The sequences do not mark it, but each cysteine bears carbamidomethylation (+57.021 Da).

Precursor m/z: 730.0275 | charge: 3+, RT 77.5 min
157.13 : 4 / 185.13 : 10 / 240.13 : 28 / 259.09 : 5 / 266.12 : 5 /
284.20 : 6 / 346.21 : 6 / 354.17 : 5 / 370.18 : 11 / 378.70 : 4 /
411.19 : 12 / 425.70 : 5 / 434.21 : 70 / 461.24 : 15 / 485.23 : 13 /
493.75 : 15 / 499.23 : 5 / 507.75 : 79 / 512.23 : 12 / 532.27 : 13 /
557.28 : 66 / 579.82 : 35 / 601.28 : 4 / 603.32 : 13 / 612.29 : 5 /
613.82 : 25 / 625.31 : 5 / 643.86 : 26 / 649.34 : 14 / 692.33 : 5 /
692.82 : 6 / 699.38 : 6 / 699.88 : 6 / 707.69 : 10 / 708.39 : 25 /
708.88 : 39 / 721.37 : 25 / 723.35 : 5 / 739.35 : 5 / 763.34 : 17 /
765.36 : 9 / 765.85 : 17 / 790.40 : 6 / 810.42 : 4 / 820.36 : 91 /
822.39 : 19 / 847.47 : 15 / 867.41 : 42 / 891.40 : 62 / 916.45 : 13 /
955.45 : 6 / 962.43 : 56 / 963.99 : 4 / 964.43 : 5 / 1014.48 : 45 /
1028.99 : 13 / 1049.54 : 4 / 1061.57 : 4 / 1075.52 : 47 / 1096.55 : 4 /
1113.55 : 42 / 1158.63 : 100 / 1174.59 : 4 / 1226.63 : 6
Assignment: HQVM(+15.99)INQFVLAAGCAADQAK (confidence 99%)
Mods: oxidation on M4
Chemical formula: C93H150N28O29S2
Bond coverage: 14 of 19
Protein: UBA-like domain-containing protein 2 (UBALD2, Q8IYN6)
Residues: 10-29
Order not shown by the fragments: H1-M4, Q18-K20
Peak annotations: 157.13 = int LA-28, 185.13 = int LA, 284.20 = int VLA, 346.21 = y3, 370.18 = b6^2, 425.70 = b7-17^2, 434.21 = b7^2, 461.24 = y4, 499.23 = b8-17^2, 507.75 = b8^2, 512.23 = b4, 532.27 = y5, 557.28 = b9^2, 603.32 = y6, 613.82 = b10^2, 625.31 = b5, 649.34 = b11^2, 739.35 = b6, 763.34 = y7, 820.36 = y8, 867.41 = b7, 891.40 = y9, 962.43 = y10, 1014.48 = b8, 1075.52 = y11, 1113.55 = b9, 1174.59 = y12, 1226.63 = b10

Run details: Sample from Homo sapiens. Conditions of this sample: strain: U2OS; extract: His10-SUMO-2 conjugate purification (denaturing). The proteins had been digested by trypsin. Dissociation method: HCD.